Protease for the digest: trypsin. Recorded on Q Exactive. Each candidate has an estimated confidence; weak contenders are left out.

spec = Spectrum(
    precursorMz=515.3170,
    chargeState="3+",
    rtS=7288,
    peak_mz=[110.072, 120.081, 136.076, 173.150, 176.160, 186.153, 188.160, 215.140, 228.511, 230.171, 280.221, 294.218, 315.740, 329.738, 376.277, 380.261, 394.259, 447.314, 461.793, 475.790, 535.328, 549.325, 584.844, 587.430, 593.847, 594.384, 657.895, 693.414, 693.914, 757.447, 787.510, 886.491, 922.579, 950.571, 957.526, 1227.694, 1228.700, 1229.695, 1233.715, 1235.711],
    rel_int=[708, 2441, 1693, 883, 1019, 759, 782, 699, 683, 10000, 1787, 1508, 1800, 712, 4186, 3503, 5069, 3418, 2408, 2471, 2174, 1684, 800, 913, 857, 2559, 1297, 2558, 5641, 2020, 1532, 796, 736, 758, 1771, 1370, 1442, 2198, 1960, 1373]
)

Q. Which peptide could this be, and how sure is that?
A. [TMT6plex]-K[TMT6plex]AEYFAK[TMT6plex] 99%

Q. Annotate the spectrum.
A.
230.171 intact tag
394.259 b3^2
376.277 y1
447.314 y2
594.384 y3
475.790 b4^2
120.081 Imm-F
757.447 y4
957.526 y6
136.076 Imm-Y
549.325 b5^2
787.510 b3
294.218 b1^2
587.430 b1
584.844 b6^2
886.491 y5
950.571 b4
922.579 a4
329.738 b2^2